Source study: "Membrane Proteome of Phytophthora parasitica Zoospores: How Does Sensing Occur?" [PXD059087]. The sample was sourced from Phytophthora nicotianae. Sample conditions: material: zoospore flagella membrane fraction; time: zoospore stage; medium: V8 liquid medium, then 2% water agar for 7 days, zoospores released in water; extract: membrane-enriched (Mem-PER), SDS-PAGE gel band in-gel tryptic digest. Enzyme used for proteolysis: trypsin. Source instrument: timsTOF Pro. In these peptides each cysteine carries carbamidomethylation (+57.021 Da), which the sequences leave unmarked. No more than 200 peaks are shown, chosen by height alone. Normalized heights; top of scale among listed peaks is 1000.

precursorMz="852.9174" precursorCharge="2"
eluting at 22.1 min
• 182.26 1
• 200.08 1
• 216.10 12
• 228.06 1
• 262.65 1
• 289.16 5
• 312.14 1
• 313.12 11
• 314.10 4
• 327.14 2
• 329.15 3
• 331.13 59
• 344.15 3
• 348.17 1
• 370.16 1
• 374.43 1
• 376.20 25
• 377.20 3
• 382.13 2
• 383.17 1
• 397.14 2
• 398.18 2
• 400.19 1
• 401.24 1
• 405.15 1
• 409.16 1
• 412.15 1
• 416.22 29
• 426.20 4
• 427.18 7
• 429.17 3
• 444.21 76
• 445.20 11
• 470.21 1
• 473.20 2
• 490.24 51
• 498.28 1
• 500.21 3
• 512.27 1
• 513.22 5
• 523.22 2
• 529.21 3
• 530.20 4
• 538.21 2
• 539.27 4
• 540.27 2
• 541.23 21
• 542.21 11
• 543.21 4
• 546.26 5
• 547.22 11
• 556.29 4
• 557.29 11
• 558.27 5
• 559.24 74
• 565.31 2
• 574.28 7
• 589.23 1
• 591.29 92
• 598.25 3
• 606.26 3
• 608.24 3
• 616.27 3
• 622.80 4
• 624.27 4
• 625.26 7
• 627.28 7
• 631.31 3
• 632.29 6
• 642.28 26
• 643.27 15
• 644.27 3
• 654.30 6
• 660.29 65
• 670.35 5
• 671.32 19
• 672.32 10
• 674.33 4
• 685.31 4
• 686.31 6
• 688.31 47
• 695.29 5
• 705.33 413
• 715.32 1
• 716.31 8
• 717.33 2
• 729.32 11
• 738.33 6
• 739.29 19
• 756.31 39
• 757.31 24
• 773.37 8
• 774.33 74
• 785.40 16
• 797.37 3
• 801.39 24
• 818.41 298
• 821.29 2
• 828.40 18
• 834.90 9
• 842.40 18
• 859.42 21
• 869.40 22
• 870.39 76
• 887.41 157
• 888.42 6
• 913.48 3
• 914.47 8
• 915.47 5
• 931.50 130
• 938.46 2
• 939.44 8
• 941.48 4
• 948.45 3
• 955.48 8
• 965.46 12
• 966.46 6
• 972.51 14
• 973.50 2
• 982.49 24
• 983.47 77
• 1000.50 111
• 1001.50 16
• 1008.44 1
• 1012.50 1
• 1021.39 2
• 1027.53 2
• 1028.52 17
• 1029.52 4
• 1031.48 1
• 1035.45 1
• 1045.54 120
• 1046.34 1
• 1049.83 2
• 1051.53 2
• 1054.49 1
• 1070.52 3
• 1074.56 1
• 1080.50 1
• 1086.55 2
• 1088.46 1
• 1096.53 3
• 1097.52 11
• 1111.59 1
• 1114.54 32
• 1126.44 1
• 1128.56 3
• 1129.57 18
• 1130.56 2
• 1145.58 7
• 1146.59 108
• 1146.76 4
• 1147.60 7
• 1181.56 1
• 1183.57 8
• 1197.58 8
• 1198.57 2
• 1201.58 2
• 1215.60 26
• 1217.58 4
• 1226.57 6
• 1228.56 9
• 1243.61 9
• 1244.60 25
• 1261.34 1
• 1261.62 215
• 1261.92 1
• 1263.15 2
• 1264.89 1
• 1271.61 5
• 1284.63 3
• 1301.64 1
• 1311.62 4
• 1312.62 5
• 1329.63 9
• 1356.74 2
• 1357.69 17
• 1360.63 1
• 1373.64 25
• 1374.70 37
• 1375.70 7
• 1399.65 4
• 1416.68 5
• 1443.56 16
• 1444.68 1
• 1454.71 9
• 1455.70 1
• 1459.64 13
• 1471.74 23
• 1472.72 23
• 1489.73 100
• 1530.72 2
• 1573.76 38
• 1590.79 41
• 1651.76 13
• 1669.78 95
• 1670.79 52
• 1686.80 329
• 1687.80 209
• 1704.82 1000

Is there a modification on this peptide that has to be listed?
No modifications to list.

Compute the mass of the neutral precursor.
The m/z less the proton mass (1.00728), all multiplied by 2, is 1703.820 Da.

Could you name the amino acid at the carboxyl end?
It is arginine (R).

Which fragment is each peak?
289.16  y2 +NR
376.20  y3 +S
490.24  y4 +N
591.29  y5 +T
705.33  y6 +N
818.41  y7 +I
931.50  y8 +L
1045.54  y9 +N
1146.59  y10 +T
1261.62  y11 +D
631.31  y11^2
1374.70  y12 +I
1489.73  y13 +D
1590.79  y14 +T
216.10  b2 +NT
331.13  b3 +D
444.21  b4 +I
559.24  b5 +D
660.29  b6 +T
774.33  b7 +N
887.41  b8 +L
1000.50  b9 +I
1114.54  b10 +N
1215.60  b11 +T
1329.63  b12 +N
1416.68  b13 +S
1530.72  b14 +N
801.39  y7-NH3
913.48  y8-H2O
914.47  y8-NH3
1027.53  y9-H2O
1028.52  y9-NH3
1129.57  y10-NH3
1243.61  y11-H2O
1244.60  y11-NH3
622.80  y11-NH3^2
1357.69  y12-NH3
1573.76  y14-NH3
313.12  b3-H2O
314.10  b3-NH3
426.20  b4-H2O
427.18  b4-NH3
541.23  b5-H2O
542.21  b5-NH3
642.28  b6-H2O
643.27  b6-NH3
869.40  b8-H2O
870.39  b8-NH3
982.49  b9-H2O
983.47  b9-NH3
1096.53  b10-H2O
1097.52  b10-NH3
1197.58  b11-H2O
1311.62  b12-H2O
1399.65  b13-NH3
416.22  a4
632.29  a6
859.42  a8
972.51  a9
1086.55  a10
1301.64  a12
1704.82  p
344.15  internal-DID
377.20  y3 isotope
543.21  b5-NH3 isotope
644.27  b6-NH3 isotope
888.42  b8 isotope
915.47  y8-NH3 isotope
1001.50  b9 isotope
1029.52  y9-NH3 isotope
1130.56  y10-NH3 isotope
1147.60  y10 isotope
1312.62  b12-H2O isotope
1375.70  y12 isotope

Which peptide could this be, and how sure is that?
1. NTDIDTNLINTNSNR (confidence 99%)